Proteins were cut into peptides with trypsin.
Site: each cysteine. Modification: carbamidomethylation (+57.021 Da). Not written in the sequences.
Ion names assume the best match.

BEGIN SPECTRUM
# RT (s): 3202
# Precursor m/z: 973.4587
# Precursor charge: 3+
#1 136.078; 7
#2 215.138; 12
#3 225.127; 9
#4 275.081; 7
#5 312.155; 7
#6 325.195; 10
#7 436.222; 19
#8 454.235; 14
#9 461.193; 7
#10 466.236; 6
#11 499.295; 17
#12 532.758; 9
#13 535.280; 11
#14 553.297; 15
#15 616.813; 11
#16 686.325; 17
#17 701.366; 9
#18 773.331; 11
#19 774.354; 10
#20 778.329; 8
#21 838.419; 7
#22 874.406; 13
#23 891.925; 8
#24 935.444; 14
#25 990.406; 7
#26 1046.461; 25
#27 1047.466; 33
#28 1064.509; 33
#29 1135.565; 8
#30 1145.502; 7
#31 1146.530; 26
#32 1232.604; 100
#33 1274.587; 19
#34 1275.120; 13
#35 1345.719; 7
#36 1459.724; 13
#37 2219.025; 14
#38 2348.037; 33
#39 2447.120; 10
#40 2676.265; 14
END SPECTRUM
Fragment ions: y4 at 499.295, y6 at 701.366, y7 at 838.419, y9 at 1064.509, y9^2 at 532.758, y10 at 1135.565, y11 at 1232.604, y11^2 at 616.813, y14 at 1459.724, y16^2 at 891.925, y17^2 at 935.444, y20 at 2219.025, y21 at 2348.037, y22 at 2447.120, y23^2 at 1274.587, y25 at 2676.265, y9-NH3 at 1047.466, b2-H2O at 225.127, b5-H2O at 454.235, b6-H2O at 553.297, a2 at 215.138, CGG internal at 275.081, imm(Y) at 136.078
Sequence: ELGATVESYVSYCGGLPAPEHSDNPLR
ID confidence: confident, 99%
Close rivals: none close
Modifications: only the fixed ones
Theoretical neutral mass: 2917.3552 Da
Explained intensity: 67%
Bond coverage: 14 of 26
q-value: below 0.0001
Measured neutral mass: 2917.354 Da
Stretches of unproven order: E1-L2, G3-A4, S8-V10, Y12-C13, G14-L16, P19-E20, S22-D23, N24-R27